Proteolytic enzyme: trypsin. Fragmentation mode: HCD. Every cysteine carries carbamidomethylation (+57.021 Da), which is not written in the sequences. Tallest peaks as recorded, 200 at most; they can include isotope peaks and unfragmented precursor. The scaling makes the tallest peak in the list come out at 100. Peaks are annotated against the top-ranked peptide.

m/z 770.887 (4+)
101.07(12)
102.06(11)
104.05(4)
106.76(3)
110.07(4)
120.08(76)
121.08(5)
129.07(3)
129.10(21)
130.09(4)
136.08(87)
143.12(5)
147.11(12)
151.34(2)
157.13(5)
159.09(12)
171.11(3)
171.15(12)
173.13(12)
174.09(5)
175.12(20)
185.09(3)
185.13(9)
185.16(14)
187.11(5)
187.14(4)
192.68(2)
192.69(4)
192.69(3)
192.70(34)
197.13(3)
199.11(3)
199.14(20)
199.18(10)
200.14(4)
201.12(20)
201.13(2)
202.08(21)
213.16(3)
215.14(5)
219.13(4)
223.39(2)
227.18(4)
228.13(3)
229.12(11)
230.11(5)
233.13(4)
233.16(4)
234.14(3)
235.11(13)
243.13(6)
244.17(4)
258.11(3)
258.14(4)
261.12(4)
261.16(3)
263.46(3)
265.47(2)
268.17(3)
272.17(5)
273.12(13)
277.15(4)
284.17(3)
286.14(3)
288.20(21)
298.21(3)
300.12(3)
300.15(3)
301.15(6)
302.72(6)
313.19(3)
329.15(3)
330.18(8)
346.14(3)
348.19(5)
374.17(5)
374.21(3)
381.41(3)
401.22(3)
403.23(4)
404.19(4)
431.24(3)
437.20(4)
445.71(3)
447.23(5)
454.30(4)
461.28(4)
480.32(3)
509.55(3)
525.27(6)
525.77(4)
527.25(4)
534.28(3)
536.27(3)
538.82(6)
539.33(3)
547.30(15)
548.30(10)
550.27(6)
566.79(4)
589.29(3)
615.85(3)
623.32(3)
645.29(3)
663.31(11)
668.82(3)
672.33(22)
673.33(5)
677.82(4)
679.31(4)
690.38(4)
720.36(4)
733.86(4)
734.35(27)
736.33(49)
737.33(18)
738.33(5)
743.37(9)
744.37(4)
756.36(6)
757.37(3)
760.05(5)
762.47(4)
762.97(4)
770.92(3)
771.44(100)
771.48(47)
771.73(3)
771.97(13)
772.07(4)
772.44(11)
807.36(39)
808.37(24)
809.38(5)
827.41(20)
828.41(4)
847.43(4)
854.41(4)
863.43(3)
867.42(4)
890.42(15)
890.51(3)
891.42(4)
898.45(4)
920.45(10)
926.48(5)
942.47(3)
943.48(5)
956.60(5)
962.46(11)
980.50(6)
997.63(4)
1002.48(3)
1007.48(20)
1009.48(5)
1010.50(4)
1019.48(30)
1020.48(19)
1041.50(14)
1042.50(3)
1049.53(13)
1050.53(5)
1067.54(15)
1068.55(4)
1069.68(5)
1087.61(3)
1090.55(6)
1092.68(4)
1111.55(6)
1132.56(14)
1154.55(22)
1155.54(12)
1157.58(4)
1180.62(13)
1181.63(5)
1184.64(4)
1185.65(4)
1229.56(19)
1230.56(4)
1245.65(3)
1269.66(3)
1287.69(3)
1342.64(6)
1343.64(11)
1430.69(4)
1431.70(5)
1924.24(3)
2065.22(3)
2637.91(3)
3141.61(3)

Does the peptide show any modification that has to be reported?
Yes, it has oxidation on M25.

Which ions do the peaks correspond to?
175.12 y1 +R | 288.20 y2 +I | 403.23 y3 +D | 550.27 y4 +M[+15.9949] | 679.31 y5 +E | 736.33 y6 +G | 807.36 y7 +A | 404.19 y7++ | 920.45 y8 +L | 1007.48 y9 +S | 1430.69 y12 +YIF | 202.08 b2 +NS | 273.12 b3 +A | 374.17 b4 +T | 890.42 b9 | 672.33 y6-CH4SO | 743.37 y7-CH4SO | 943.48 y9-CH4SO | 645.29 b7-H2O | 174.09 a2 | 258.11 int. AGE | 298.21 int. ALL | 301.15 int. TQA | 313.19 int. QAL | 348.19 int. LAY | 461.28 int. LLAY | 101.07 immonium Q | 102.06 immonium E | 104.05 immonium M | 120.08 immonium F | 136.08 immonium Y | 121.08 immonium F isotope | 673.33 y6-CH4SO isotope | 737.33 y6 isotope | 744.37 y7-CH4SO isotope | 808.37 y7 isotope | 891.42 b9 isotope | 1431.70 y12 isotope

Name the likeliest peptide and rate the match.
NSATSTTNLYTQALLAYIFSLAGEM[+15.9949]DIR
Estimated confidence: very high, 99%